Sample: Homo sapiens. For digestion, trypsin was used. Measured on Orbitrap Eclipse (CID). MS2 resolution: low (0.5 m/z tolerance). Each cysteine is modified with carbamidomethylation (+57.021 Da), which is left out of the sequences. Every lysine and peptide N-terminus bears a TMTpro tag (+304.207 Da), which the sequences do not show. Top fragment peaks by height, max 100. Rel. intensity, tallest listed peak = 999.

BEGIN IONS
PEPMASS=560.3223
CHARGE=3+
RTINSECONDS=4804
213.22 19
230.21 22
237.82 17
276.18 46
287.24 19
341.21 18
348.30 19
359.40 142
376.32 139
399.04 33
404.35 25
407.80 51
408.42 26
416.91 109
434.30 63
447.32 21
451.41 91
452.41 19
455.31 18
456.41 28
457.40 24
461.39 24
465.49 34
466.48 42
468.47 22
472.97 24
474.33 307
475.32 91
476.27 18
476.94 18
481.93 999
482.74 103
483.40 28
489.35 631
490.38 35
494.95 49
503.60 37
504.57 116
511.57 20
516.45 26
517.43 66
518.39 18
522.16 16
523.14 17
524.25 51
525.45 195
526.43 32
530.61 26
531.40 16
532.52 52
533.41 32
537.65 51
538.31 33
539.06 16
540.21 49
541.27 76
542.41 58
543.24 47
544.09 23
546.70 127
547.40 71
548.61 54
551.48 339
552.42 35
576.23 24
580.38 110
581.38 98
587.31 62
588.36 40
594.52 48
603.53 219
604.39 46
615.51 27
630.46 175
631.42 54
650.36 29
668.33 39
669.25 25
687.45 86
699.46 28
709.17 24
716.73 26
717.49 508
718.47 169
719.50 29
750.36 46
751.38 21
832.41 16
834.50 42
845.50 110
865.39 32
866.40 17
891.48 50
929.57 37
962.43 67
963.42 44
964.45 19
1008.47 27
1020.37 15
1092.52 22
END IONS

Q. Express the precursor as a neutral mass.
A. 1677.945 Da = 3 × (m/z − 1.00728).

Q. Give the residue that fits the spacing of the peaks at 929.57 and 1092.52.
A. Gap: 162.95 | Match: tyrosine (Y) | Residue mass: 163.06

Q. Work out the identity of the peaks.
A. 474.33 is y4+, 587.31 is y5+ +L, 750.36 is y6+ +Y, 865.39 is y7+ +D, 962.43 is y8+ +P, 481.93 is y8++, 525.45 is y9++ +S, 404.35 is b1+ +V, 517.43 is b2+ +L, 630.46 is b3+ +L, 717.49 is b4+ +S, 929.57 is b6+ +PD, 1092.52 is b7+ +Y, 546.70 is b7++, 603.53 is b8++ +L, 687.45 is b10++ +PA, 489.35 is a2+, 475.32 is y4+ isotope, 518.39 is b2+ isotope, 631.42 is b3+ isotope, 718.47 is b4+ isotope, 751.38 is y6+ isotope, 866.40 is y7+ isotope, 963.42 is y8+ isotope

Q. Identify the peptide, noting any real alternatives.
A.
  VLLSPDYLPAMR - very high, 99%

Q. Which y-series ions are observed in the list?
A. y4, y5, y6, y7, y8 and y9.